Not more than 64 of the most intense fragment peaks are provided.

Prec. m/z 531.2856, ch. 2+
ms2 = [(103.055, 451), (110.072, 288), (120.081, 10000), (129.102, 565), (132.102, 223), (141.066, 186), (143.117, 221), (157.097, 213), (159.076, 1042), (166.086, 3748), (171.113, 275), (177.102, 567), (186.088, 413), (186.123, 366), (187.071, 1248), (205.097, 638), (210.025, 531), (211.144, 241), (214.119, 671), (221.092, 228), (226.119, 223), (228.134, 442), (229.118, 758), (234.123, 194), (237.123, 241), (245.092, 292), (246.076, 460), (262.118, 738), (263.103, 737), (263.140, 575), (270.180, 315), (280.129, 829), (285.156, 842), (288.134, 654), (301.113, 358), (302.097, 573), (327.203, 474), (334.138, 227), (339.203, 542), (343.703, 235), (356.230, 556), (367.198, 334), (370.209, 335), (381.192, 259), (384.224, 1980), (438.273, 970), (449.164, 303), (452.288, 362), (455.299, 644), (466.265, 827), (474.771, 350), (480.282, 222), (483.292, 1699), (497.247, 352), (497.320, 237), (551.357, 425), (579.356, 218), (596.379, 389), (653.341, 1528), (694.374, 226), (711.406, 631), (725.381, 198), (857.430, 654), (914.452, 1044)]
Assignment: VGLNVIDANF
Confidence: very strong
Next best: -
Modified residues: none
Chemical formula: C48H76N12O15
Monoisotopic mass: 1060.5553 Da
Precursor error: +1.3 ppm
Precursor neutral mass: 1060.557 Da
Peak assignments:
- imm. F, 120.08
- a2, 129.10
- GL-CO internal, 143.12
- b2, 157.10
- DA-CO internal, 159.08
- y1, 166.09
- GL internal, 171.11
- AN internal, 186.09
- NV-CO internal, 186.12
- DA internal, 187.07
- NV internal, 214.12
- LN internal, 228.13
- ID internal, 229.12
- y2-H2O, 262.12
- y2-NH3, 263.10
- b3, 270.18
- y2, 280.13
- GLN internal, 285.16
- DAN internal, 301.11
- LNV internal, 327.20
- y3-NH3, 334.14
- a4, 356.23
- b4-NH3, 367.20
- b4, 384.22
- y4-NH3, 449.16
- a5, 455.30
- b5-NH3, 466.27
- b5, 483.29
- b6-NH3, 579.36
- b6, 596.38
- b7-NH3, 694.37
- b7, 711.41

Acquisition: Taxonomy: Homo sapiens. Recorded for this sample: material: prefrontal cortex, sarkosyl-insoluble filament extract; clinical group: FTLD-TDP type C; extract: sarkosyl-insoluble, chymotrypsin digest; fraction: 3. The digestion used chymotrypsin. Instrument: Q Exactive Plus; fragmentation: HCD.